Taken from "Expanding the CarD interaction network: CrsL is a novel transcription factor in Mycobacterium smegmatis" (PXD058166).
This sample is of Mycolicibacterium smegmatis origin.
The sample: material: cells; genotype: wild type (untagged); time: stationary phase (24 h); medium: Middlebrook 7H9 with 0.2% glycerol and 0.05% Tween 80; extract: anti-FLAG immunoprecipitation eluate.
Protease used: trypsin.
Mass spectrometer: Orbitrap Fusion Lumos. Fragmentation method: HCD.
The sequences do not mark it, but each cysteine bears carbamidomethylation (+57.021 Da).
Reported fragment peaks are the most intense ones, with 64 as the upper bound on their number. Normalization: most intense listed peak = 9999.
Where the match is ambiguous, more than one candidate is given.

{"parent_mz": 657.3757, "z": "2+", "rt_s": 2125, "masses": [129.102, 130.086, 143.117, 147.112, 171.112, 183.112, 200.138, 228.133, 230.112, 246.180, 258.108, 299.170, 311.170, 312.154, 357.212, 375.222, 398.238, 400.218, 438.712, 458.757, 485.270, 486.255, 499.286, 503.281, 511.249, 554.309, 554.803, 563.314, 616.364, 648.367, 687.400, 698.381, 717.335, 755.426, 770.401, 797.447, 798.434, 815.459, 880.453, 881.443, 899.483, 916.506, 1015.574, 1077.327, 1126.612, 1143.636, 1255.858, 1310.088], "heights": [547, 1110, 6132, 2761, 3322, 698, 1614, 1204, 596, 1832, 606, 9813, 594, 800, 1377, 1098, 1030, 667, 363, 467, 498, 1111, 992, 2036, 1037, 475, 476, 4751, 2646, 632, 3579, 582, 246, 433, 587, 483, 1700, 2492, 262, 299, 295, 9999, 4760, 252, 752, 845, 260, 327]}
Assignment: GIQVTQAIQEVK, probability 0.99
Modified residues: none
Elemental formula: C57H100N16O19
Theoretical neutral mass: 1312.7351 Da
Bonds covered: 10 of 11
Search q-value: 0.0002
Source protein: succinate dehydrogenase (sdhB, I7G4J1)
Position in protein: 243-254
Species: Mycolicibacterium smegmatis
Precursor neutral mass: 1312.737 Da
Stretches of unproven order: G1-I2
Peak labels:
y1-H2O: 129.102
y1-NH3: 130.086
a2: 143.117
y1: 147.112
b2: 171.112
int(QV-CO): 200.138
int(QV): 228.133
int(TQ): 230.112
y2: 246.180
int(QE): 258.108
b3: 299.170
y3-H2O: 357.212
y3: 375.222
b4: 398.238
int(VTQA): 400.218
y8++: 458.757
y4-H2O: 485.270
y4-NH3: 486.255
b5: 499.286
y4: 503.281
y10-H2O++: 563.314
y5: 616.364
parent-H2O++: 648.367
y6: 687.400
b7: 698.381
y7-H2O: 797.447
y7-NH3: 798.434
y7: 815.459
y8-NH3: 899.483
y8: 916.506
y9: 1015.574
y10-NH3: 1126.612
y10: 1143.636